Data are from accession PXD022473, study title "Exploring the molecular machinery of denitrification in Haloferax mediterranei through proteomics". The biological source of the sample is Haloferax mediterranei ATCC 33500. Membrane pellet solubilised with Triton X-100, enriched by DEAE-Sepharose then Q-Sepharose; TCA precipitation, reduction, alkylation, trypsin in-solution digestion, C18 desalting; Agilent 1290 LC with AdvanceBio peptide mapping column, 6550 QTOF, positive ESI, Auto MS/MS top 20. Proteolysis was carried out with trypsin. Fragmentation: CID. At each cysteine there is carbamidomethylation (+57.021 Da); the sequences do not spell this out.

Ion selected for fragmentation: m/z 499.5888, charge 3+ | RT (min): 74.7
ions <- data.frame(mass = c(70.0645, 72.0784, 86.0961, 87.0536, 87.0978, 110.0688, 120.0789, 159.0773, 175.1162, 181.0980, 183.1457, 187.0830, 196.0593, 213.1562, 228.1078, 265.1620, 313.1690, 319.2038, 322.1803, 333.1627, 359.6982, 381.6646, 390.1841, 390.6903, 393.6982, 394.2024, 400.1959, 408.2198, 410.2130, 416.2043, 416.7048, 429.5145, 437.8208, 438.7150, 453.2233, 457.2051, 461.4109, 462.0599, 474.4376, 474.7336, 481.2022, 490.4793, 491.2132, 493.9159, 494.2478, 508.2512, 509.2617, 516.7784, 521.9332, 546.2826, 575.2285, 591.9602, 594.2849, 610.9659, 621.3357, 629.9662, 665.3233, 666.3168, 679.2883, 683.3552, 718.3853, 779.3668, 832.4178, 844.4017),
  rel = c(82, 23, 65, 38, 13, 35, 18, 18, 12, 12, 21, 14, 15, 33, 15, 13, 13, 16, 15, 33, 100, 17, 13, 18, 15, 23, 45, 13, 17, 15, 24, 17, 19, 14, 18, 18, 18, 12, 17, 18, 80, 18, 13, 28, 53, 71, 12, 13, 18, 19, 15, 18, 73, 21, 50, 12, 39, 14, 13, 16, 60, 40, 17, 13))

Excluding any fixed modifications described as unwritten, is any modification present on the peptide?
No, none.

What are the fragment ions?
{"175.1162": "y(1) +R", "508.2512": "y(4) +GEF", "621.3357": "y(5) +L", "718.3853": "y(6) +P", "359.6982": "y(6)++", "832.4178": "y(7) +N", "481.2022": "b(4)", "594.2849": "b(5) +I", "665.3233": "b(6) +A", "333.1627": "b(6)++", "779.3668": "b(7) +N", "390.1841": "b(7)++", "438.7150": "b(8)++ +P", "493.9159": "p-NH3+++", "70.0645": "imm. P", "86.0961": "imm. L/I", "87.0536": "imm. N", "110.0688": "imm. H", "120.0789": "imm. F", "87.0978": "imm. L/I 13C"}

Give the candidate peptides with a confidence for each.
HDIDIANPLGEFR - 99%